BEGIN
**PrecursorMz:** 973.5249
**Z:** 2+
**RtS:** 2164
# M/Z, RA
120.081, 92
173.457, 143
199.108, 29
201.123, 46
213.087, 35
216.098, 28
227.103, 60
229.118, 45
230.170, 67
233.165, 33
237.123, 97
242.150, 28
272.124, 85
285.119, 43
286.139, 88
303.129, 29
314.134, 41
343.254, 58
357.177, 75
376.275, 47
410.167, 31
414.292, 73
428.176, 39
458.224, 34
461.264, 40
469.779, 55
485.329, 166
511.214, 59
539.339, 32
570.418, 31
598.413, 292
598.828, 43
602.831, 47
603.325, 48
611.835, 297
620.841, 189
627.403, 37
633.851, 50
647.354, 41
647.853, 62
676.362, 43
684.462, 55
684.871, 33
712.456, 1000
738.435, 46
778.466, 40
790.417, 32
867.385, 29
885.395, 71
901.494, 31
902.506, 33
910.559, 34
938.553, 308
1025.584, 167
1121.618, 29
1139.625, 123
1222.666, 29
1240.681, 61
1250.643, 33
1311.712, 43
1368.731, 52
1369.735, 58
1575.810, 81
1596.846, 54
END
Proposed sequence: [TMT6plex]-LAALNPESNTAGLDIFA, probability 99%
Modifications: a TMT 6/10/11-plex tag on the N-terminus; Chemical formula: C84[13C]4H141N20[15N]O28; Error: -0.4 ppm; Explained intensity: 65%; Cleavages seen: 13 of 16; Species: Homo sapiens; Measured neutral mass: 1945.035 Da; Order not fixed by the main ion series: P6-E7, L13-D14, F16-A17
Fragment assignments: 120.081 -> immonium F; 199.108 -> internal PE-CO; 201.123 -> internal LD-CO; 216.098 -> internal NT; 227.103 -> internal PE; 229.118 -> internal LD; 230.170 -> cleaved tag; 237.123 -> y(2); 242.150 -> internal AGL; 285.119 -> internal SNT-H2O; 286.139 -> internal GLD; 303.129 -> internal SNT; 314.134 -> internal PES; 343.254 -> b(1); 357.177 -> internal AGLD; 414.292 -> b(2); 428.176 -> internal NPES; 485.329 -> b(3); 570.418 -> a(4); 598.413 -> b(4); 684.462 -> a(5); 712.456 -> b(5); 910.559 -> a(7); 938.553 -> b(7); 1025.584 -> b(8); 1121.618 -> b(9)-H2O; 1139.625 -> b(9); 1222.666 -> b(10)-H2O; 1240.681 -> b(10); 1311.712 -> b(11); 1368.731 -> b(12); 1369.735 -> b(12) 13C; 1596.846 -> b(14)

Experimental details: The biological source of the sample is Homo sapiens. Conditions of this sample: material: sperm from semen; clinical group: normal. The peptides come from proteins digested with trypsin. Spectra were recorded on Orbitrap Fusion using HCD fragmentation.